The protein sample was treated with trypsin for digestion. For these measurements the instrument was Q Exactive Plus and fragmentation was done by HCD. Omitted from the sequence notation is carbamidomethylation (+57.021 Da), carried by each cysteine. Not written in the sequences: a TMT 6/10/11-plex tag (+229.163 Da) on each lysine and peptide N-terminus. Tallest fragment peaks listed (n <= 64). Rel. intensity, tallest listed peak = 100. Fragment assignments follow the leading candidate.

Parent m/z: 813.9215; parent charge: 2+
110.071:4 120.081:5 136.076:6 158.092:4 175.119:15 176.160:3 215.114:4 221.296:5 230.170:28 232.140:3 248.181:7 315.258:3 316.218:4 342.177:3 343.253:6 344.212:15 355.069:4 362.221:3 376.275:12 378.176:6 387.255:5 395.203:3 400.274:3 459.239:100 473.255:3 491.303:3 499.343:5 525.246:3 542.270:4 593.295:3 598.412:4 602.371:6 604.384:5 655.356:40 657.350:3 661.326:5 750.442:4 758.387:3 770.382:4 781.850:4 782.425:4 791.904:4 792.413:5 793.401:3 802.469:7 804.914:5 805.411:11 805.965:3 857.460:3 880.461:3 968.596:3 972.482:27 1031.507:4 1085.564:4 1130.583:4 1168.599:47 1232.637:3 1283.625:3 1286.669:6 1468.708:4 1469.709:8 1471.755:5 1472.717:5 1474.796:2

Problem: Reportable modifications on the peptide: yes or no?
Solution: Modifications to report: none.

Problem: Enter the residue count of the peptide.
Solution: The peptide is 12 residues long.

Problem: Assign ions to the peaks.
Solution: 459.239 (b2) | 1168.599 (y10) | 655.356 (y5) | 230.170 (whole tag) | 972.482 (b7) | 175.119 (y1) | 344.212 (b1) | 805.411 (p-17(2+)) | 136.076 (immonium Y) | 378.176 (y3-17) | 120.081 (immonium F) | 804.914 (p-18(2+)) | 215.114 (y2-17) | 1085.564 (b8) | 542.270 (y4) | 770.382 (y6) | 316.218 (a1) | 158.092 (y1-17) | 232.140 (y2) | 1232.637 (b9) | 395.203 (y3) | 525.246 (y4-17) | 857.460 (b6) | 758.387 (b5) | 1283.625 (y11)

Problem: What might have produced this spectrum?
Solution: NDPTTVDIFYGR
Confidence in the match: near certain
Other possibilities: nothing close

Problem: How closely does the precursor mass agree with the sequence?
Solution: By calculation the m/z is 813.9199, which means an error of +2.0 ppm.